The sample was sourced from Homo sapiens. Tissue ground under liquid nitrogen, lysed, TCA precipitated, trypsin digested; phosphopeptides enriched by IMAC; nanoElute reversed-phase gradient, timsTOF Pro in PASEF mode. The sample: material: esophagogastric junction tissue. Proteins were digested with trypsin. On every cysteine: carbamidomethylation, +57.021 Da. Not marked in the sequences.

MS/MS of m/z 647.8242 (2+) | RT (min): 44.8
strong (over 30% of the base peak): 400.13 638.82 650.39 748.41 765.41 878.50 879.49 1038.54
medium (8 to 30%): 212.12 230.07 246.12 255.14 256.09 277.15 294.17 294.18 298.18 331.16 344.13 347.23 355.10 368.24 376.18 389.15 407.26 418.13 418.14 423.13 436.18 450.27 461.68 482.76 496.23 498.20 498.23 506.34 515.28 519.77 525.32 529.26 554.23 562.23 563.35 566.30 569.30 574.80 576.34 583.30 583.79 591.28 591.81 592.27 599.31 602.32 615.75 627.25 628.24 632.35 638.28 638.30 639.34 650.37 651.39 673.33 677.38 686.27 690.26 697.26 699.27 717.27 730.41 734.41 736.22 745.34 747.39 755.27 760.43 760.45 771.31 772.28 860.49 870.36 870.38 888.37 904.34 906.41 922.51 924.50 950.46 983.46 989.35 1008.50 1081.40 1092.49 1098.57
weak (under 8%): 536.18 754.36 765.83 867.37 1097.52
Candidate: QQCLDSGVLFK
Confidence in the match: 99%
Modified residues: only the fixed ones | Formula: C56H91N15O18S | Calculated mass: 1293.6387 Da | Mass error: -3.8 ppm | Bond coverage: 9 of 10 | Protein's organism: Homo sapiens | Observed mass: 1293.634 Da | Stretches of unproven order: F10-K11
Ions assigned: 277.15 [y2-NH3] | 294.18 [y2] | 389.15 [internal-CLD] | 400.13 [b3-NH3] | 407.26 [y3] | 506.34 [y4] | 519.77 [y9^2] | 563.35 [y5] | 574.80 [y10-H2O^2] | 583.79 [y10^2] | 627.25 [b5-H2O] | 628.24 [b5-NH3] | 638.82 [precursor-H2O^2] | 650.39 [y6] | 747.39 [y7-H2O] | 765.41 [y7] | 771.31 [b7-H2O] | 860.49 [y8-H2O] | 870.38 [b8-H2O] | 878.50 [y8] | 983.46 [b9-H2O] | 1038.54 [y9]